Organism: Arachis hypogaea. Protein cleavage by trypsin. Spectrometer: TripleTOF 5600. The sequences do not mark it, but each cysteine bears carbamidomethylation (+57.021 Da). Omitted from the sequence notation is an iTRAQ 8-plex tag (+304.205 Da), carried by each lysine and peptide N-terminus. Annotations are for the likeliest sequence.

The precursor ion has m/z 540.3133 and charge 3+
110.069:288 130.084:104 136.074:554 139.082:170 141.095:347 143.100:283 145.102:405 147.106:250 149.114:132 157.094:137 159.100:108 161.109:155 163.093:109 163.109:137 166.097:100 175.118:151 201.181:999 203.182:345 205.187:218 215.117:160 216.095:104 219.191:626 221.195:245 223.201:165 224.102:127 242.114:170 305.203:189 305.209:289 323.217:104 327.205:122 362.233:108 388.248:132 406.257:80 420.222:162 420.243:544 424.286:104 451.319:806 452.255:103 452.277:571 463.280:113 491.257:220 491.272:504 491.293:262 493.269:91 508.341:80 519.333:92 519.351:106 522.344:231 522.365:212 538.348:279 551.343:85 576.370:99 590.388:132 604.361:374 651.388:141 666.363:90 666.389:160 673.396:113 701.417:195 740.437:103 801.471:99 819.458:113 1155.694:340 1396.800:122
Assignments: 136.074 is imm Y, 420.243 is b(1), 451.319 is y(1), 463.280 is a(2), 491.272 is b(2), 538.348 is y(2), 576.370 is a(3), 604.361 is b(3), 701.417 is y(3), 819.458 is b(5)
Best hit: DAISQVYSK [secure, 99%]
Elemental formula: C58[13C]14H119N17[15N]2O22 | Bonds covered: 7 of 8 | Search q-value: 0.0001 | From protein: BSD domain-containing protein (Ahy_B04g069127, A0A444ZBT0) | Measured neutral mass: 1617.918 Da | Order not fixed by the main ion series: S4-Q5